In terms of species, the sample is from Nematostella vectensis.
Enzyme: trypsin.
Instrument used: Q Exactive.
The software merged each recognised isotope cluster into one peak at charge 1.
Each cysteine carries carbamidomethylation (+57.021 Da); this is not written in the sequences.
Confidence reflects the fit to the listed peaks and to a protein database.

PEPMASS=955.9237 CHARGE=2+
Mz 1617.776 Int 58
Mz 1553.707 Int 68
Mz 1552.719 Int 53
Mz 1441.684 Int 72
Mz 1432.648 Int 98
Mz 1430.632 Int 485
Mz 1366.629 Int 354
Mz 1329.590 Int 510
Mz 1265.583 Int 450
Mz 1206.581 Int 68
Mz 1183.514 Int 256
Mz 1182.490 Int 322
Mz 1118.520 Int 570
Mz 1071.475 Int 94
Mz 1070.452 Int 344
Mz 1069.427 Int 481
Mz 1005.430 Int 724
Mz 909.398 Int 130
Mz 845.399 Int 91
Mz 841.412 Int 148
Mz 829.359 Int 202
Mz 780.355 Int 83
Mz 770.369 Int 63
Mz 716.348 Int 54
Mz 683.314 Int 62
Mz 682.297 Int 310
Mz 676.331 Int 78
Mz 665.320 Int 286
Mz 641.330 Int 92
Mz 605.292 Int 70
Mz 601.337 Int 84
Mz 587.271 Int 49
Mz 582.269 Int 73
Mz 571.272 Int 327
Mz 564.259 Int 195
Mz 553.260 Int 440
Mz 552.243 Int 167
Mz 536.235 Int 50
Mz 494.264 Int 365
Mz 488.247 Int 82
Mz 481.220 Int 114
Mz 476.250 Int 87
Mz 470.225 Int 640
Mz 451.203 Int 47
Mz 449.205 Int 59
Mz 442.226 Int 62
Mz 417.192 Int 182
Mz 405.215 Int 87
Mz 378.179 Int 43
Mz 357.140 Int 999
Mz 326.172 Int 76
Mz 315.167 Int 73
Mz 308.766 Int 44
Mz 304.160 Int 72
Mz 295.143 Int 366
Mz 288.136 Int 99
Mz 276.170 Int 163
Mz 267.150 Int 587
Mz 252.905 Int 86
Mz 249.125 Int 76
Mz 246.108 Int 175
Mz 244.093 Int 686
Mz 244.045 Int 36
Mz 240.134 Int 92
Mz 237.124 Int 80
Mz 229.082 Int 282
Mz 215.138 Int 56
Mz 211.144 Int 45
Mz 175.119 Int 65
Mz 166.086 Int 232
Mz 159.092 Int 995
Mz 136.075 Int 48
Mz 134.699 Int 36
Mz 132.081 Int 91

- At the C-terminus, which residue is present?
  That is arginine (R).

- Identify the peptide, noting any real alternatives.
  FFWTFLCEDLTM(ox)ER
How sure: 99%

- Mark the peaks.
  - 175.119: y1 +R
- 304.160: y2 +E
- 451.203: y3 +M(ox)
- 552.243: y4 +T
- 665.320: y5 +L
- 780.355: y6 +D
- 909.398: y7 +E
- 1069.427: y8 +C
- 1182.490: y9 +L
- 1329.590: y10 +F
- 1430.632: y11 +T
- 295.143: b2 +FF
- 481.220: b3 +W
- 582.269: b4 +T
- 488.247: y4-CH4SO
- 845.399: y7-CH4SO
- 1005.430: y8-CH4SO
- 1265.583: y10-CH4SO
- 1366.629: y11-CH4SO
- 564.259: b4-H2O
- 267.150: a2
- 159.092: imm W

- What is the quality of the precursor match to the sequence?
  Expected m/z 955.9262; deviation -2.6 ppm.

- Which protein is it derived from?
  Uncharacterized protein (NEMVEDRAFT_v1g243058, A7S5T2), residues 126 to 139.